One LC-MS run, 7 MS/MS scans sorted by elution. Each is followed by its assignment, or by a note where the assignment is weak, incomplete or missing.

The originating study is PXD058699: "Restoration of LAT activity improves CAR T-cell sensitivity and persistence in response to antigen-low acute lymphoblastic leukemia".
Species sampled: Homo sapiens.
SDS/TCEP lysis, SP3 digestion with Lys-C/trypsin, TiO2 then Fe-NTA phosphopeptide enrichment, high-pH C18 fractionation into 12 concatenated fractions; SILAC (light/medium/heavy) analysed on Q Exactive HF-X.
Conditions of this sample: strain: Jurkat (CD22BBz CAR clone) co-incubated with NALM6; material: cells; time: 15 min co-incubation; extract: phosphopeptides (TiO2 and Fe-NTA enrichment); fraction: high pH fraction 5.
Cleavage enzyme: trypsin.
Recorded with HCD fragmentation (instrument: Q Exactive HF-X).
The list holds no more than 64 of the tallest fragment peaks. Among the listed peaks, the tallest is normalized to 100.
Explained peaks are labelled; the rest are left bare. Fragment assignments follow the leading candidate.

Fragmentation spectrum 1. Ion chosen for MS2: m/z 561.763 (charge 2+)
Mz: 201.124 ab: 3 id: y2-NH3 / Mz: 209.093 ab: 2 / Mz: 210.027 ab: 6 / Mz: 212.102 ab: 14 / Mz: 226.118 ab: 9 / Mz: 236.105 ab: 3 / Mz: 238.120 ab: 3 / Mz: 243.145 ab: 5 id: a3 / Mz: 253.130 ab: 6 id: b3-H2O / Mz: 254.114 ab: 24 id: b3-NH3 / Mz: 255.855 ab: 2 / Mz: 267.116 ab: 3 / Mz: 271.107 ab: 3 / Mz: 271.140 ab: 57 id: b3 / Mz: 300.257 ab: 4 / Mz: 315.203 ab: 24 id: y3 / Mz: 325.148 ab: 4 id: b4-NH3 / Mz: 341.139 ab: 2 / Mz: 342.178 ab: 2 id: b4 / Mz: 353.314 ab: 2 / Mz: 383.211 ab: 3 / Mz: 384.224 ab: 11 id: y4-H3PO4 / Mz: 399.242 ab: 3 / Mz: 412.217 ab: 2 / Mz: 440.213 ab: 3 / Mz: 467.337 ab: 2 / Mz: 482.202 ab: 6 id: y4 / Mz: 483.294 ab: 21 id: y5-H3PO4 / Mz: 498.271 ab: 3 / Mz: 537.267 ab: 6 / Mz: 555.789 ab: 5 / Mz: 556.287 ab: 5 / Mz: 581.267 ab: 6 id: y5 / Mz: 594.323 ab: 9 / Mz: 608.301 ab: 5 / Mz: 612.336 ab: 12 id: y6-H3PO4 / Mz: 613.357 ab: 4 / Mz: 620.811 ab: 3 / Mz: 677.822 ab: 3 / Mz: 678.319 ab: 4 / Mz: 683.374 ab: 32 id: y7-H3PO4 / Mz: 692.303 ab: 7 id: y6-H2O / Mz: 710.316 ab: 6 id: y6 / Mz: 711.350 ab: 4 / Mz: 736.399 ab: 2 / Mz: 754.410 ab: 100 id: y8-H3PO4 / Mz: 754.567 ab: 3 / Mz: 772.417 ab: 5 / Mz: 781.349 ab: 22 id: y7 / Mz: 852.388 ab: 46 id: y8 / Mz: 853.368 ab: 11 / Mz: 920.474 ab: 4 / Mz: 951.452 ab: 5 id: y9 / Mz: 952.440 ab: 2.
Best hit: NGVAAEVS[Phospho]PAK
Posterior probability: 0.99
Intensity explained: 74%

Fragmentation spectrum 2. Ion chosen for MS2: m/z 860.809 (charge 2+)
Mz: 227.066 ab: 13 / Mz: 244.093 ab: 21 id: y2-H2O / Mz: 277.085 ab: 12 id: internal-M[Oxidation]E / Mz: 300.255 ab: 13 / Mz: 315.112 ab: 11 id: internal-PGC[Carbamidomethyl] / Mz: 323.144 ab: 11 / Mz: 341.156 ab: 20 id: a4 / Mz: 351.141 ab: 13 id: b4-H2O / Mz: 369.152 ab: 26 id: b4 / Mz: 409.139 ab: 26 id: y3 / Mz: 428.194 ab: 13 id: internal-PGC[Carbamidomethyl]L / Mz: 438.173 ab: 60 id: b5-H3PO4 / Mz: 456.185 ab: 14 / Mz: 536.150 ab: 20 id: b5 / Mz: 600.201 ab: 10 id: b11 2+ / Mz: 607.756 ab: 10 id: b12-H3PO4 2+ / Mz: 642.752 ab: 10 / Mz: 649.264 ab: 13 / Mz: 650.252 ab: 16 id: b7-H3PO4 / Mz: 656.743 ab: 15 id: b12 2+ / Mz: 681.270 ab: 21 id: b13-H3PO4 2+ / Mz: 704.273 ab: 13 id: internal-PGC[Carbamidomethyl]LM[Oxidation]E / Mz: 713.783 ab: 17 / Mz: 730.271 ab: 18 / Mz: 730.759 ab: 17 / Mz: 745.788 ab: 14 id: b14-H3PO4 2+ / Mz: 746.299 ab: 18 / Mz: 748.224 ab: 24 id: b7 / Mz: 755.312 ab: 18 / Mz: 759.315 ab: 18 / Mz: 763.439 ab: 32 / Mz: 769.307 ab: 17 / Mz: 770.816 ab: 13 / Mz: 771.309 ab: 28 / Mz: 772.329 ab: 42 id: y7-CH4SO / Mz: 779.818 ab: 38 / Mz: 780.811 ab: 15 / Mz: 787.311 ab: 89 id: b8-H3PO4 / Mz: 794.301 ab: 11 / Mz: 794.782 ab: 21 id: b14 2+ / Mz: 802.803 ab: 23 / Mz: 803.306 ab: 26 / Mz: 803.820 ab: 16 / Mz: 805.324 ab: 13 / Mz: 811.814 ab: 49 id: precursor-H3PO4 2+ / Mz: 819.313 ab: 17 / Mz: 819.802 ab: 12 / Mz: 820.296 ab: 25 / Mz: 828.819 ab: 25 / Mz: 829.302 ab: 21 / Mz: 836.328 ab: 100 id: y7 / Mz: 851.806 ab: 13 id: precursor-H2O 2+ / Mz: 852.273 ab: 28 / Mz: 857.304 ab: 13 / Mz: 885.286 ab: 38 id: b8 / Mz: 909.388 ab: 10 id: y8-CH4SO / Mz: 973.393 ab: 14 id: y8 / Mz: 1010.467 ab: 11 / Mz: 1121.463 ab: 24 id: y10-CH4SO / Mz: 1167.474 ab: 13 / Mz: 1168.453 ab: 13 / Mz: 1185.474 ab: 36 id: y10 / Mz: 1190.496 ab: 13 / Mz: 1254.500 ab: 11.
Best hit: GSSHS[Phospho]PDHPGC[Carbamidomethyl]LM[Oxidation]EN
Posterior probability: 0.98
Intensity explained: 56%

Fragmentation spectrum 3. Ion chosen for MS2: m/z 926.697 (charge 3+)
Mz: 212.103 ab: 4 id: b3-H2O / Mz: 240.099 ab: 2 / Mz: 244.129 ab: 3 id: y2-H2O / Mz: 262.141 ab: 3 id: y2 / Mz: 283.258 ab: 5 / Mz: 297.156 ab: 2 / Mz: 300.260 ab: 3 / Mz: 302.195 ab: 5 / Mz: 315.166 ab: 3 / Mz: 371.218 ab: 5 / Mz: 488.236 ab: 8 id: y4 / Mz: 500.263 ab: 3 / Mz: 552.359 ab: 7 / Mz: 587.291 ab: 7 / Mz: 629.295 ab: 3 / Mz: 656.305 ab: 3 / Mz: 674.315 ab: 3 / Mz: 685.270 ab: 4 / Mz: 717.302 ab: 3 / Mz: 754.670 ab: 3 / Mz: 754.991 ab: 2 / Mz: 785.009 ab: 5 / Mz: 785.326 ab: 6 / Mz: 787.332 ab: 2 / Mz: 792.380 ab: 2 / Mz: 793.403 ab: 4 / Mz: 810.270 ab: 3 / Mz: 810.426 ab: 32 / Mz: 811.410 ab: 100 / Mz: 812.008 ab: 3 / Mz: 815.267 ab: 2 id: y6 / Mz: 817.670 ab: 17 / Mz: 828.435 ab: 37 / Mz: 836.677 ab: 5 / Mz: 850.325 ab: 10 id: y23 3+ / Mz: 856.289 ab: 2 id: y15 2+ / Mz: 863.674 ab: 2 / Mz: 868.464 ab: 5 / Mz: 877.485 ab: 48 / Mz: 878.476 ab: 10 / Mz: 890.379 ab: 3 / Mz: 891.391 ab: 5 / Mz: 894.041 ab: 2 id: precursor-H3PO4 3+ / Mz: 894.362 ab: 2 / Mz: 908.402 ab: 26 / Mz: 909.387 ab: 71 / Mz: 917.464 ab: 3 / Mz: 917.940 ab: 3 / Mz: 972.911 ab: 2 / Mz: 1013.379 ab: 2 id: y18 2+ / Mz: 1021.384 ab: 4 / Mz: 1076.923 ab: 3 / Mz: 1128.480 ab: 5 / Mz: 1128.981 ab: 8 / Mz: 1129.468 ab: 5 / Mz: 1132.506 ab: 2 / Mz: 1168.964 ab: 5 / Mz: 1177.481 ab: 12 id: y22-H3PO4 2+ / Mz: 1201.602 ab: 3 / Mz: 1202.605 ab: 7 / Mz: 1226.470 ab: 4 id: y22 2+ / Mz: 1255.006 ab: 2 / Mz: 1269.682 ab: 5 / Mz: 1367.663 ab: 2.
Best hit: ATGPPSQNSNIGTGRGS[Phospho]EGDC[Carbamidomethyl]S[Phospho]PEDK
Posterior probability: 0.60
Next best: ATGPPSQNSNIGT[Phospho]GRGSEGDC[Carbamidomethyl]S[Phospho]PEDK [0.15]; ATGPPSQNS[Phospho]NIGTGRGSEGDC[Carbamidomethyl]S[Phospho]PEDK [0.05]
These differ only in where the modification sits.

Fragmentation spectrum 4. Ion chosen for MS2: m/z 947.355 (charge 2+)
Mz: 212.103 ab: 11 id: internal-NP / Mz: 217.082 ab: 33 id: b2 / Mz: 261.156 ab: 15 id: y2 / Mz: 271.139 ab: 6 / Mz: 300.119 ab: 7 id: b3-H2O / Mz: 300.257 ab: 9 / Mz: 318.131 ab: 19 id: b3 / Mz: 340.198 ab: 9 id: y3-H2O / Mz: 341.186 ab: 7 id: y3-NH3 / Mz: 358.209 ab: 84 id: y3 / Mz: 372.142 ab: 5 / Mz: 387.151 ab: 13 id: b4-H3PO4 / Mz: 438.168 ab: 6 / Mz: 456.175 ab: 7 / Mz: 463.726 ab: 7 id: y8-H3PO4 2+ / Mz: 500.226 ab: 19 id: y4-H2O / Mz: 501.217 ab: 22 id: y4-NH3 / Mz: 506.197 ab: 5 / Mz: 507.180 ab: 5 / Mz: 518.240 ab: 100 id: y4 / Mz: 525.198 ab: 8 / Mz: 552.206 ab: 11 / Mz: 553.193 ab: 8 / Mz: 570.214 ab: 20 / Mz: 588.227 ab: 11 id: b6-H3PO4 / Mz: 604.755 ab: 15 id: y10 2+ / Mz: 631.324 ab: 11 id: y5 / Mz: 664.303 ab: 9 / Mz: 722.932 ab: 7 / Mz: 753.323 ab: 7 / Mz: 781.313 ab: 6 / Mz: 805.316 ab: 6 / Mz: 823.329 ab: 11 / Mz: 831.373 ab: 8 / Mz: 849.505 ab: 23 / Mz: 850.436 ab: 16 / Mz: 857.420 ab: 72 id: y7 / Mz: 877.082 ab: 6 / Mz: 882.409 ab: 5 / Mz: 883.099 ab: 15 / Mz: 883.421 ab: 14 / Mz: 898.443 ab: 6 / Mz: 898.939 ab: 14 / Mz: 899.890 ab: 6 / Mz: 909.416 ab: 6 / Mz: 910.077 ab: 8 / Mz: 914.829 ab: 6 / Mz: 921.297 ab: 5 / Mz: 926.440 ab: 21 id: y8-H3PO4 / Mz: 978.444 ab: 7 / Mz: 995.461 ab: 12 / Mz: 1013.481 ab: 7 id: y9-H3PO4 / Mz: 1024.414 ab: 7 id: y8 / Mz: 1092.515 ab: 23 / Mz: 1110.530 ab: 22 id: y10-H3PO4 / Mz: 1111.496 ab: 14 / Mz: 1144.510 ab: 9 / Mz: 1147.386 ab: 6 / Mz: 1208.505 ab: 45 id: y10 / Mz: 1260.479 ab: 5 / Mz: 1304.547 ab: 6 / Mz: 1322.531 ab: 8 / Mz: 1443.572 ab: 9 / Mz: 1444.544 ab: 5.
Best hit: SETS[Phospho]SNPSS[Phospho]PEIC[Carbamidomethyl]PNK
Posterior probability: 0.65
Next best: SETSS[Phospho]NPSS[Phospho]PEIC[Carbamidomethyl]PNK [0.30]
These differ only in where the modification sits.

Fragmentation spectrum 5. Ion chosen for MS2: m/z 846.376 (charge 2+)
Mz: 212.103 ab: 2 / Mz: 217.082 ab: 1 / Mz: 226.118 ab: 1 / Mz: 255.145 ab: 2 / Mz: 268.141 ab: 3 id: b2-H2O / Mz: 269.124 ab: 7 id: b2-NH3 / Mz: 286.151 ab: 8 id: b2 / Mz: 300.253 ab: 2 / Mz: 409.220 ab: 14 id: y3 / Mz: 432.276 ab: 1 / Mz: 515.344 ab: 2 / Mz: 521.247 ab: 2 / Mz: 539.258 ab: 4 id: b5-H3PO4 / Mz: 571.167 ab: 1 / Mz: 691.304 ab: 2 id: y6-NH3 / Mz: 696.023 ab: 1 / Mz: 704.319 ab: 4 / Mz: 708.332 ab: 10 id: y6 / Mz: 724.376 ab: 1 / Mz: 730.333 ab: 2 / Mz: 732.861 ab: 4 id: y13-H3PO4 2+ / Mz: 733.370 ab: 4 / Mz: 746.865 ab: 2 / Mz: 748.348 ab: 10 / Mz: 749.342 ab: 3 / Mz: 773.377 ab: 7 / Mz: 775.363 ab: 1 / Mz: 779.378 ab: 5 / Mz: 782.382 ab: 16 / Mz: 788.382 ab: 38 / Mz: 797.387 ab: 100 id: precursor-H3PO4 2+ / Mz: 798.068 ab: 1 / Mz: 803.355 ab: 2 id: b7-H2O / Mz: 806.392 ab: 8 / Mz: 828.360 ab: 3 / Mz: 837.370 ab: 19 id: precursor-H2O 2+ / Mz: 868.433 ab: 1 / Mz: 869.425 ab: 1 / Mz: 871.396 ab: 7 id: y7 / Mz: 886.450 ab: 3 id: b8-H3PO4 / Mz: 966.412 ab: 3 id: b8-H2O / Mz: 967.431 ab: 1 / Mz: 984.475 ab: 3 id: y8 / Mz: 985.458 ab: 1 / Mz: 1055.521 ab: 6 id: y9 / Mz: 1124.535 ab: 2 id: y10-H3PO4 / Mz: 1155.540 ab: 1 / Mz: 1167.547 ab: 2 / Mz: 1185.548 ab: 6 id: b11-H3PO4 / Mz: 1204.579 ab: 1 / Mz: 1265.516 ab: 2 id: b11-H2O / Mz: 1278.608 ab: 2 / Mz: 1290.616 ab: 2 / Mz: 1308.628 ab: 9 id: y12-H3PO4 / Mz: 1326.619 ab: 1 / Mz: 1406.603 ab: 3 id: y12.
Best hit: ERPSS[Phospho]AIYPSDSFR
Posterior probability: 0.80
Next best: ERPS[Phospho]SAIYPSDSFR [0.20]
These differ only in where the modification sits.

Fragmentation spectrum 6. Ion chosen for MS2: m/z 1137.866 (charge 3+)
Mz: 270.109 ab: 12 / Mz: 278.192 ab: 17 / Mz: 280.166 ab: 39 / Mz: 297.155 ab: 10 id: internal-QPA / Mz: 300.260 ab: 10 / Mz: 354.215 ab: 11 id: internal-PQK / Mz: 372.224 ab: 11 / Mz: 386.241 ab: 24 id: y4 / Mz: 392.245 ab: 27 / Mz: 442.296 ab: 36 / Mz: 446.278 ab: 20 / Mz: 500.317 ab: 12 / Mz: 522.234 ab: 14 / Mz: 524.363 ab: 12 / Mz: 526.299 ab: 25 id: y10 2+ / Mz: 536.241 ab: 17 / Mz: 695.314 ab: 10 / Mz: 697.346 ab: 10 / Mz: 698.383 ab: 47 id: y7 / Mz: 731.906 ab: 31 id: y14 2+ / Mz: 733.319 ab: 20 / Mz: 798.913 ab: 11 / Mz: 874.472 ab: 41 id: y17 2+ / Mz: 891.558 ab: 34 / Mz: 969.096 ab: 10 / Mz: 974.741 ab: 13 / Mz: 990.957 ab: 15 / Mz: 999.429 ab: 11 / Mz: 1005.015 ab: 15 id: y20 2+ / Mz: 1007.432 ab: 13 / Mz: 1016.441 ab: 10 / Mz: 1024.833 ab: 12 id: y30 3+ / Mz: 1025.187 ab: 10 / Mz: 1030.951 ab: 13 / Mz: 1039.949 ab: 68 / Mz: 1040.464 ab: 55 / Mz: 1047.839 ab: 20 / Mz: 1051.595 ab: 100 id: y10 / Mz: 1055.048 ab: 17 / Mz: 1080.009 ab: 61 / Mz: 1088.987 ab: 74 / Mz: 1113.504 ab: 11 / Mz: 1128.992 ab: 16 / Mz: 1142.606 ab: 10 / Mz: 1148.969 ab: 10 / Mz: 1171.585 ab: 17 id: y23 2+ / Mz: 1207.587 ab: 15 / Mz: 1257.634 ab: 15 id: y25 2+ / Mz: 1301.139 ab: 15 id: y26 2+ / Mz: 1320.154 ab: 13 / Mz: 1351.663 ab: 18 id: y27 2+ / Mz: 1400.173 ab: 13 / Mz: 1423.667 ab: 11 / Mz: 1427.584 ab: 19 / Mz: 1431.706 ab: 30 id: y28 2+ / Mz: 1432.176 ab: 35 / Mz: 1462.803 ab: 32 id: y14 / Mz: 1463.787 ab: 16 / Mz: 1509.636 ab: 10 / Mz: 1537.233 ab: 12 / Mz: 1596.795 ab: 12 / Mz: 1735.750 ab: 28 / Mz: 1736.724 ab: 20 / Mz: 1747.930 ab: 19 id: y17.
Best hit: ATS[Phospho]PLC[Carbamidomethyl]TSTASM[Oxidation]VSSSPSTPSNIPQKPSQPAAK
Posterior probability: 0.80
Next best: AT[Phospho]SPLC[Carbamidomethyl]TSTASM[Oxidation]VSSSPSTPSNIPQKPSQPAAK [0.10]
These differ only in where the modification sits.

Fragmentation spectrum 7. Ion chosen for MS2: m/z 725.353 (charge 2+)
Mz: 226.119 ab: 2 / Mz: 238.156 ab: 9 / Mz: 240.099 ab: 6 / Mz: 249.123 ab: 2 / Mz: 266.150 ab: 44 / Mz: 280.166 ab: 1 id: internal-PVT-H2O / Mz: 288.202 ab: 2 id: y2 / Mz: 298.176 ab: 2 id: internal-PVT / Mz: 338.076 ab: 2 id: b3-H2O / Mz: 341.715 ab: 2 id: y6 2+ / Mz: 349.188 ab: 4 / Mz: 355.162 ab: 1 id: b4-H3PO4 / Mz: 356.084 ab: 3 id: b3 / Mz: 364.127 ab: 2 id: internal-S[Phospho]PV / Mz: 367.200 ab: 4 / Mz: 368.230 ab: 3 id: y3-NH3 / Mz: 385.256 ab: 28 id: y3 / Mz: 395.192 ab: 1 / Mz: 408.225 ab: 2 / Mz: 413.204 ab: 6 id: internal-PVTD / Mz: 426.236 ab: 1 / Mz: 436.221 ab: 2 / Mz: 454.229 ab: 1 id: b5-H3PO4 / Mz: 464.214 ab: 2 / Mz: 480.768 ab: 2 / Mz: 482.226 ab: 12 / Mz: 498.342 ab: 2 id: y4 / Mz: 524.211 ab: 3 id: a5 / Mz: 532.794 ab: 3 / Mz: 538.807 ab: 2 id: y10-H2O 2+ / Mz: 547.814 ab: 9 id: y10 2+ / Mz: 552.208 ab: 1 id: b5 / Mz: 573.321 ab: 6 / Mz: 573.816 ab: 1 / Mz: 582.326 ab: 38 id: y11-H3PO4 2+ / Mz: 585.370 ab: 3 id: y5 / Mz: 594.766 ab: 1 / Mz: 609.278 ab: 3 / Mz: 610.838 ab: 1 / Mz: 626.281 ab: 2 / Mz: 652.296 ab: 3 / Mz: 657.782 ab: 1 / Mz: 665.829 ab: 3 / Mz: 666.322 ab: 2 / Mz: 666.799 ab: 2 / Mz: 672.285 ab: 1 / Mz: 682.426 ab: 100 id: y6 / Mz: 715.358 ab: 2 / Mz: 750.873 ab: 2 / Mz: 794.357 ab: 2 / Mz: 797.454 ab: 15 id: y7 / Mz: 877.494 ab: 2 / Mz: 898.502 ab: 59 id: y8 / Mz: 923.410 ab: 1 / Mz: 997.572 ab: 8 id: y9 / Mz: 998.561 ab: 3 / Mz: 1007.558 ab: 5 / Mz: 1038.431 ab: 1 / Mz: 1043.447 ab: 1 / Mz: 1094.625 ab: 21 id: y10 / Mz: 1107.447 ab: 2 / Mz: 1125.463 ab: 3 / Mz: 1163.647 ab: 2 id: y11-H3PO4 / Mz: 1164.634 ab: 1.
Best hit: STS[Phospho]PVTDPSIPIR
Posterior probability: 0.90
Next best: S[Phospho]TSPVTDPSIPIR [0.05]
These differ only in where the modification sits.
Intensity explained: 68%